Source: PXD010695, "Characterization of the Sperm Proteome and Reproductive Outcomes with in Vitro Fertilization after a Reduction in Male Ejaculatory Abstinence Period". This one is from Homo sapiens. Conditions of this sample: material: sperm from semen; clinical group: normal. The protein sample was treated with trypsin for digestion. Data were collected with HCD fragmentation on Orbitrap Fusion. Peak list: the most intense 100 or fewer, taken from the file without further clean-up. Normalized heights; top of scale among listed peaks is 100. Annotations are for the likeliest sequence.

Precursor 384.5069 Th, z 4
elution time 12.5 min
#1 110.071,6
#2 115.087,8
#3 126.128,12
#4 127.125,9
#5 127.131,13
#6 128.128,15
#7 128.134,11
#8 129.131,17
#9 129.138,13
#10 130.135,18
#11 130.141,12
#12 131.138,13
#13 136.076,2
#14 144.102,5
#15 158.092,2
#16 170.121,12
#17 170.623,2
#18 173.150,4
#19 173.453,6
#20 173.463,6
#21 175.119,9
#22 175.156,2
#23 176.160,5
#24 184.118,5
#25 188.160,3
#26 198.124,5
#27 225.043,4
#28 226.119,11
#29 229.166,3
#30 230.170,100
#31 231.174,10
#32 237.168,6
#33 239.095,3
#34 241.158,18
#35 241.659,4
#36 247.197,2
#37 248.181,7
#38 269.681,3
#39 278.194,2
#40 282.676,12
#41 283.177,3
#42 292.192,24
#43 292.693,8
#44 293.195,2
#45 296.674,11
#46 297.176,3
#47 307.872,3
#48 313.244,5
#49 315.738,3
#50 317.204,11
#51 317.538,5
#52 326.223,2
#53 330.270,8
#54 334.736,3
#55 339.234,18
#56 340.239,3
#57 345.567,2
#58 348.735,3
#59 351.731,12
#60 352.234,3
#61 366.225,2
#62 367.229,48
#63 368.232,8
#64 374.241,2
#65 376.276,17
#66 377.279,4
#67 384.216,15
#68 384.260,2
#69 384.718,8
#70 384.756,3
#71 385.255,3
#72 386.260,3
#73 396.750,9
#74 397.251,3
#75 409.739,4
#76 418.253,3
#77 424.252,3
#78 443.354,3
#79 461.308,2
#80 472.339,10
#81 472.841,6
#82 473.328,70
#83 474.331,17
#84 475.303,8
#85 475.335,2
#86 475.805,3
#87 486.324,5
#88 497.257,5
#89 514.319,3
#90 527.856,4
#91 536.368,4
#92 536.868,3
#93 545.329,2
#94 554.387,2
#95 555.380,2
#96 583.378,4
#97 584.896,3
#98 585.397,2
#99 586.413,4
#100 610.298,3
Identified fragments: 110.07 (immonium H); 126.13 (reporter ion); 127.13 (reporter ion); 127.13 (reporter ion); 128.13 (reporter ion); 128.13 (reporter ion); 129.13 (reporter ion); 129.14 (reporter ion); 130.14 (reporter ion); 130.14 (reporter ion); 131.14 (reporter ion); 184.12 (b1^2); 230.17 (tag ion); 231.17 (tag ion 13C); 237.17 (y2^2); 296.67 (b3^2); 297.18 (b3^2 13C); 317.20 (b4^3); 317.54 (b4^3 13C); 339.23 (a1); 340.24 (a1 13C); 367.23 (b1); 368.23 (b1 13C); 376.28 (y1); 377.28 (y1 13C); 472.34 (y4^2); 472.84 (y4^2 13C); 473.33 (y2); 474.33 (y2 13C); 475.30 (b4^2); 475.34 (y2 13C2); 475.81 (b4^2 13C); 527.86 (y5-NH3^2); 536.37 (y5^2); 536.87 (y5^2 13C); 583.38 (int PQK[TMT6plex]); 584.90 (y6^2); 585.40 (y6^2 13C); 586.41 (y3)
Proposed sequence: [TMT6plex]-HPQK[TMT6plex]LPK[TMT6plex]
Probability: 0.99
PTMs: a TMT 6/10/11-plex tag on the N-terminus, a TMT 6/10/11-plex tag on K4 and a TMT 6/10/11-plex tag on K7 | Molecular formula: C63[13C]12H126N15[15N]3O15 | Monoisotopic mass: 1533.9964 Da | Precursor error: +1.4 ppm | Share of listed intensity explained: 63% | Cleavages seen: 6 of 6 | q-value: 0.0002 | Protein: Transforming growth factor beta receptor type 3 (TGFBR3, Q03167) | Species: Homo sapiens | Measured neutral mass: 1533.998 Da | Order taken from the database: none